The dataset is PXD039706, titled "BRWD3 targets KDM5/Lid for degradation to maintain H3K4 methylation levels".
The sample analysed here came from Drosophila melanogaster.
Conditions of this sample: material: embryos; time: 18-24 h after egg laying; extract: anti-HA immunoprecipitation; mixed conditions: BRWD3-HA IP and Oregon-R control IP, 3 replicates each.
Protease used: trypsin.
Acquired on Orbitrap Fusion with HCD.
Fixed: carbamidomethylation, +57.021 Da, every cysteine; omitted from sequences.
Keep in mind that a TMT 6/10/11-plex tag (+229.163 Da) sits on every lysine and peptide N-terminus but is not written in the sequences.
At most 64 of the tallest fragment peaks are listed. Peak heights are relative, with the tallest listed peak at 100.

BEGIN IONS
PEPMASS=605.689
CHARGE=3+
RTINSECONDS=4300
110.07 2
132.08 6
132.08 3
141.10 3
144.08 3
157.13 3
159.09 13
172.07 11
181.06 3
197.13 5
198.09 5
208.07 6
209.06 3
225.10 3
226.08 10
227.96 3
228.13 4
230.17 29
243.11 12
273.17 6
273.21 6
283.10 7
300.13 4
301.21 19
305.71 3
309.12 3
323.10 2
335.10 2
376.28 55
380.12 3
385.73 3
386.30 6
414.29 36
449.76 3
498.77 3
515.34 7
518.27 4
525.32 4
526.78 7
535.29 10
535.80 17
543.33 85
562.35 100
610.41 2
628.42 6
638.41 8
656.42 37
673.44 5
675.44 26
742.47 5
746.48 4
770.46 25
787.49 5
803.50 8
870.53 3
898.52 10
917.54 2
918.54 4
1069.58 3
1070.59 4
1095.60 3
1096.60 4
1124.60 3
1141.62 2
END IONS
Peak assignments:
- y1, 376.28
- y2, 562.35
- y3, 675.44
- y4, 746.48
- y5, 803.50
- y6, 917.54
- b1, 301.21
- b2, 414.29
- b3, 543.33
- b4, 656.42
- b5, 770.46
- b6, 898.52
- b8, 1069.58
- y2-NH3(2+), 273.17
- b3-H2O, 525.32
- b4-H2O, 638.41
- a1, 273.21
- a2, 386.30
- a3, 515.34
- a4, 628.42
- a5, 742.47
- a6, 870.53
- int(NG-CO), 144.08
- int(NG), 172.07
- int(LN), 228.13
- int(NQ), 243.11
- int(QNG), 300.13
- Imm-W, 159.09
- tag ion, 230.17
Peptide: AIELNQNGAIWK - 99%
Elemental formula: C77[13C]8H137N19[15N]2O22
Share of listed intensity explained: 78%
Observed mass: 1814.045 Da
Order taken from the database: none